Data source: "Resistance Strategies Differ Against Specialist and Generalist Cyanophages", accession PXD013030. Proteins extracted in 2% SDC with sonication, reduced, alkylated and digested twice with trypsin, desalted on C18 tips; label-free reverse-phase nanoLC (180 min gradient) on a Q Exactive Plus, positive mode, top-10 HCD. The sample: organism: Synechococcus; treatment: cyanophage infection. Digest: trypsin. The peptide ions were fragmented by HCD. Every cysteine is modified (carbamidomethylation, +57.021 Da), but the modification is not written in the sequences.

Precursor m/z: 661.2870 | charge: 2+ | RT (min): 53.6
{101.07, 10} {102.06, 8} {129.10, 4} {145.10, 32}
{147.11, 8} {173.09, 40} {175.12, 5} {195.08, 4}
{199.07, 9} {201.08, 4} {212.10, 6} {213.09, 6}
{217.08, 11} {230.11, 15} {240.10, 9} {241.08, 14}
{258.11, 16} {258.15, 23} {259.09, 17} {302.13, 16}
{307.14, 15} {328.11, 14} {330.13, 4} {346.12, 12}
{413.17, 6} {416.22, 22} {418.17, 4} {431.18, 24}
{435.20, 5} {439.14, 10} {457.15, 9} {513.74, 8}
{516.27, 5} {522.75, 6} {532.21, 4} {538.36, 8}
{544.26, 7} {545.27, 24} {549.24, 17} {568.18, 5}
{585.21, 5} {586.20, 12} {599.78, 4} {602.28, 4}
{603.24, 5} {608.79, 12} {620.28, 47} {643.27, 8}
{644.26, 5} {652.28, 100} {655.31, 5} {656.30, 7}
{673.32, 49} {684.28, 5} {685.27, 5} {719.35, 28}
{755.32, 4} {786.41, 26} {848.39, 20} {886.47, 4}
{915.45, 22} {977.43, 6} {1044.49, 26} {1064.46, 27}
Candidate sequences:
1. QESEEVANQCK (prob. 0.99)
Chemical formula: C51H84N16O23S | Calculated mass: 1320.5616 Da | Mass error: -1.6 ppm | Share of listed intensity explained: 52% | Bonds covered: 9 of 10 | Neutral mass: 1320.559 Da | Order taken from the database: Q1-E2
Explained peaks: 147.11 = y1 +K, 307.14 = y2 +C, 435.20 = y3 +Q, 549.24 = y4 +N, 620.28 = y5 +A, 719.35 = y6 +V, 848.39 = y7 +E, 977.43 = y8 +E, 1064.46 = y9 +S, 258.11 = b2 +QE, 129.10 = y1-H2O, 418.17 = y3-NH3, 532.21 = y4-NH3, 302.13 = y5-NH3^2, 240.10 = b2-H2O, 241.08 = b2-NH3, 328.11 = b3-NH3, 457.15 = b4-NH3, 585.21 = b5-H2O, 586.20 = b5-NH3, 684.28 = b6-H2O, 755.32 = b7-H2O, 101.07 = a1, 230.11 = a2, 652.28 = parent-H2O^2, 199.07 = int ES-H2O, 217.08 = int ES, 259.09 = int EE, 346.12 = int ESE, 102.06 = imm E